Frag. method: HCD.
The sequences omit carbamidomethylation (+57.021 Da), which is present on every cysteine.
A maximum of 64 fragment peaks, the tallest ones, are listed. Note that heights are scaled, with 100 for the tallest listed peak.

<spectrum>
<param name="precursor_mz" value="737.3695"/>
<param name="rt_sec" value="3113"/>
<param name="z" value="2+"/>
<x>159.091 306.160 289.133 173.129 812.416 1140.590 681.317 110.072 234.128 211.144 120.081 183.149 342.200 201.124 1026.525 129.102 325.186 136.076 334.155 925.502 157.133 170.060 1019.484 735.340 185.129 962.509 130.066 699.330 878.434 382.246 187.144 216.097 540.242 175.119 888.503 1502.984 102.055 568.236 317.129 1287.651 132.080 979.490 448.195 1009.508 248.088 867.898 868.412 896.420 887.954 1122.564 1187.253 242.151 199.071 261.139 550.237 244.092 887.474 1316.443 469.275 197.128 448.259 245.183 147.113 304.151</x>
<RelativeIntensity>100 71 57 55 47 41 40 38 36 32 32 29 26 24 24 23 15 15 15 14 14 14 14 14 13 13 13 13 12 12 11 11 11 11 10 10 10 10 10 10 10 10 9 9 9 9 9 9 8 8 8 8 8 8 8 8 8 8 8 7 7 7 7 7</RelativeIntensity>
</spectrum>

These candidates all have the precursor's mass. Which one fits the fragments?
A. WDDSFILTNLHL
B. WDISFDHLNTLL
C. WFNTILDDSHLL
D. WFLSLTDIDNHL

Best fit: C
A count of matched b and y ions gives 2 for A, 2 for B, 10 for C and 3 for D.

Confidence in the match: 0.99
Peak labels: immonium H at 110.072 | immonium F at 120.081 | immonium W at 159.091 | y2 at 245.183 | a2 at 306.160 | b2 at 334.155 | internal ILD at 342.200 | y3 at 382.246 | b3 at 448.195 | y4 at 469.275 | y6-H2O at 681.317 | y6 at 699.330 | y7 at 812.416 | y8 at 925.502 | y10-H2O at 1122.564 | y10 at 1140.590 | y11 at 1287.651